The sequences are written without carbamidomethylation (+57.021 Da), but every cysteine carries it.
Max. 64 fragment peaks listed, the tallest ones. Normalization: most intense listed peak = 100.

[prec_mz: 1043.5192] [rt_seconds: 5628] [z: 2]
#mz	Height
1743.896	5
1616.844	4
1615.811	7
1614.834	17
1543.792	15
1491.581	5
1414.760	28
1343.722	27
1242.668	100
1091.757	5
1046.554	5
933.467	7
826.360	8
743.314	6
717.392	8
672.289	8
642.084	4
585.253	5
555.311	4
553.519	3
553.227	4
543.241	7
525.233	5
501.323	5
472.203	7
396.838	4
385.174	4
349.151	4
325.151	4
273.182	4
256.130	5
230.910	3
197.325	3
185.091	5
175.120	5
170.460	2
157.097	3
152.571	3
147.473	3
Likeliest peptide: SPASEAEATPVITDSEGVAVR
Match probability: 99%
Lower-ranked matches: nothing close
Modifications: none
Molecular formula: C87H144N24O35
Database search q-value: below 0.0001
Taxon: Bdellovibrio bacteriovorus
Neutral mass: 2085.024 Da
Order not shown by the fragments: S1-P2, P10-V11, T13-D14, S15-E16, G17-V20
Peak assignments: 1242.668: y12, 1414.760: y14, 1343.722: y13, 1614.834: y16, 1543.792: y15, 717.392: y7, 672.289: b7, 826.360: b9-18, 543.241: b6, 472.203: b5, 933.467: y9, 743.314: b8, 1046.554: y10, 185.091: b2, 1743.896: y17, 175.120: y1, 525.233: b6-18, 585.253: int PASEAE, 501.323: y5, 256.130: b3, 325.151: b4-18, 385.174: int PASE, 157.097: a2

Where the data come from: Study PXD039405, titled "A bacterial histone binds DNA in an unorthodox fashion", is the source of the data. Conditions of this sample: organism: Bdellovibrio bacteriovorus; material: cells; extract: whole cell extract; method: Q Exactive, HCD, 120 min gradient. Proteolysis: trypsin. Fragmentation | HCD.